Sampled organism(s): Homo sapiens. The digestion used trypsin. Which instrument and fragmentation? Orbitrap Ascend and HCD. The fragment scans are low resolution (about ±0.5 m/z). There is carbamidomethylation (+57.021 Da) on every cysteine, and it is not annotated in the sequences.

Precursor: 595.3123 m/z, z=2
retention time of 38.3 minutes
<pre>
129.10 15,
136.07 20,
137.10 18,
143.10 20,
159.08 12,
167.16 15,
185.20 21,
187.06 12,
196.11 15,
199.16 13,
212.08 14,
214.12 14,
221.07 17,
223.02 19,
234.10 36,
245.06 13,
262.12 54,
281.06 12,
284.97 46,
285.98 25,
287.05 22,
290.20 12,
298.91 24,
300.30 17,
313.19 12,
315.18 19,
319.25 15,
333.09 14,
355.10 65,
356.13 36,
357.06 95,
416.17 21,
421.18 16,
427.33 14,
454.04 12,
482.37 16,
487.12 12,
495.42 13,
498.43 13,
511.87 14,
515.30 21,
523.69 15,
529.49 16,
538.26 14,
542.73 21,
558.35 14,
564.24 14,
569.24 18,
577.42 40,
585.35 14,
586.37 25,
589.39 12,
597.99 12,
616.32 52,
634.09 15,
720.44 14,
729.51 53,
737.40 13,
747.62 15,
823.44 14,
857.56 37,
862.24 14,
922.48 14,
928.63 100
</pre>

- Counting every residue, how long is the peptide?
  11 amino acid residues.

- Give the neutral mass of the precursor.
  1188.610 Da. Working: subtract the proton mass 1.00728 from the m/z, then multiply by 2.

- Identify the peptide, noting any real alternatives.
  1. NFAQLTVSGSR[Label:13C(6)15N(4)] (firm, 99%)

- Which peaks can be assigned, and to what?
  y9 (928.63), b2 (262.12), y7 (729.51), y6 (616.32), y8 (857.56), a2 (234.10), precursor-H2O 2+ (586.37), y4 (416.17), y5 (515.30), y1 (185.20), b3-H2O (315.18), y1-H2O (167.16), b3 (333.09), b2-NH3 (245.06)

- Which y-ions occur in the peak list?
  y1, y4, y5, y6, y7, y8 and y9.

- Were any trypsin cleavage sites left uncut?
  None present.

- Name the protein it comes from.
  Replication factor C subunit 4 (RFC4, P35249), residues 125 to 135.